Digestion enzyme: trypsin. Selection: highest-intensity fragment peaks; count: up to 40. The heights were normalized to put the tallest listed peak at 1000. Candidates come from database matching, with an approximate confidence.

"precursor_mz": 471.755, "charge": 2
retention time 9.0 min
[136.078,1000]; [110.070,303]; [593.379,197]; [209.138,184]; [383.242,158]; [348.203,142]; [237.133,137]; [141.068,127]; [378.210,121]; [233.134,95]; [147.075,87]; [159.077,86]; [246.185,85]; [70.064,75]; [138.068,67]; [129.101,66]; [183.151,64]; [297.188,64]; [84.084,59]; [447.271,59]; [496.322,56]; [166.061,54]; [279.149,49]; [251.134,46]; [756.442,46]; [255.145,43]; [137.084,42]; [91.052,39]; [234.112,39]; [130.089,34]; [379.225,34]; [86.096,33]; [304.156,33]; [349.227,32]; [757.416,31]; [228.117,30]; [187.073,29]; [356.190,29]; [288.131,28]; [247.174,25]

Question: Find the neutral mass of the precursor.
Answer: Take the m/z, subtract 1.00728, multiply what remains by 2, and you get 941.495 Da.

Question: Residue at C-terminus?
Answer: Lysine [K].

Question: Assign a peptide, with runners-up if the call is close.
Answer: ADYPIHVK [99%]

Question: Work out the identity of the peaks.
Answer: 246.185: y(2), 383.242: y(3), 496.322: y(4), 593.379: y(5), 297.188: y(5)^2, 756.442: y(6), 187.073: b(2), 129.101: y(1)-18, 130.089: y(1)-17, 159.077: a(2), 209.138: HV-28 internal, 237.133: HV internal, 348.203: PIH internal, 447.271: PIHV internal, 70.064: P immonium, 84.084: K-17 immonium, 86.096: L/I immonium, 110.070: H immonium, 136.078: Y immonium, 137.084: Y immonium+i

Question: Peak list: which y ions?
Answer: y2, y3, y4, y5 and y6.

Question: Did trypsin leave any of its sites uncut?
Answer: Zero.

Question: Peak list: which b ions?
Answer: b2.

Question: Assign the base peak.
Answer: The peak at m/z 136.078 is Y immonium: the immonium ion of tyrosine.